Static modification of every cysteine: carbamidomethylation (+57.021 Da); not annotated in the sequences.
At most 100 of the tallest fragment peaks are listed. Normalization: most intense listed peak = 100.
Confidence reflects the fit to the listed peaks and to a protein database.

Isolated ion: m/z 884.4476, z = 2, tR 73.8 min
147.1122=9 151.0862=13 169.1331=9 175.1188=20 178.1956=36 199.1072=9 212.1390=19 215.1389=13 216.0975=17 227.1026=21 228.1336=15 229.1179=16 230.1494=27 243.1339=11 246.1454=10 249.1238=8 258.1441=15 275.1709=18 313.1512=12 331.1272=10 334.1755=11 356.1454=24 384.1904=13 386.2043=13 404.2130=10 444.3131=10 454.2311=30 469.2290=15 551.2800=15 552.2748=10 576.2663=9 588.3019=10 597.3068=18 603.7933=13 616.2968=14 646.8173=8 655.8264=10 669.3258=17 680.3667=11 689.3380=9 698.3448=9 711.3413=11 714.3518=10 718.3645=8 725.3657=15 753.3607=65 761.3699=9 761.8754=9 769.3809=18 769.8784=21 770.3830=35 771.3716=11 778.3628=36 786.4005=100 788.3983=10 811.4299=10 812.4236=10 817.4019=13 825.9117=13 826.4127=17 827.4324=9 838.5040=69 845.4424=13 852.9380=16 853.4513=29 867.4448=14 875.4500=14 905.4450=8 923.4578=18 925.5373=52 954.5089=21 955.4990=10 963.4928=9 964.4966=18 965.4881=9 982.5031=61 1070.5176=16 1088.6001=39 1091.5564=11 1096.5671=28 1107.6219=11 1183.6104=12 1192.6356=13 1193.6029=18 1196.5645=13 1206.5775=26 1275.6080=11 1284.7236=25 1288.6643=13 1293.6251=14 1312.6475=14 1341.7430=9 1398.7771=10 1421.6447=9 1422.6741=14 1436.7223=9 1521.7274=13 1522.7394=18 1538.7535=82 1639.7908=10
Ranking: {"KTPEELFHPLGADSQV": "firm, 98%"}
Modifications: none
Molecular formula: C79H122N20O26
Calculated monoisotopic mass: 1766.8839 Da
Error: -1.8 ppm
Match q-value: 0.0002
Source protein: Solute carrier family 2, facilitated glucose transporter member 1 (SLC2A1, P11166)
Precursor neutral mass: 1766.881 Da
Termini: one end was not made by the enzyme
Order taken from the database: P3-E4, G11-D13
Identified fragments:
246.1454: y2
576.2663: y6
689.3380: y7
786.4005: y8
923.4578: y9
1070.5176: y10
1183.6104: y11
1312.6475: y12
1538.7535: y14
769.8784: y14^2
1639.7908: y15
230.1494: b2
845.4424: b7
982.5031: b8
1192.6356: b10
718.3645: b13^2
1522.7394: b14
761.8754: b14^2
825.9117: b15^2
228.1336: y2-H2O
229.1179: y2-NH3
769.3809: y8-NH3
905.4450: y9-H2O
1521.7274: y14-NH3
761.3699: y14-NH3^2
212.1390: b2-H2O
680.3667: b6-H2O
827.4324: b7-H2O
964.4966: b8-H2O
965.4881: b8-NH3
588.3019: b10-NH3^2
753.3607: b14-NH3^2
817.4019: b15-NH3^2
954.5089: a8
875.4500: precursor-H2O^2
331.1272: int DSQ
356.1454: int PEE
454.2311: int PLGAD
469.2290: int PEEL
616.2968: int PEELF
770.3830: y14^2 13C
826.4127: b15^2 13C

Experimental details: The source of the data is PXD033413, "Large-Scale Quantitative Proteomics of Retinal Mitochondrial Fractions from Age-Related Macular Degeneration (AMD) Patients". The sample is from Homo sapiens. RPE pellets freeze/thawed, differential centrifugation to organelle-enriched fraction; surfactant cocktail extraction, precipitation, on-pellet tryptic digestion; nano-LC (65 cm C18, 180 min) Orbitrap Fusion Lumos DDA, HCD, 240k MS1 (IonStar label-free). Conditions of this sample: material: retinal pigment epithelium, organelle-enriched fraction; clinical group: early AMD (Minnesota Grading System stage 2). Digestion enzyme: trypsin. Instrument | Orbitrap Fusion Lumos.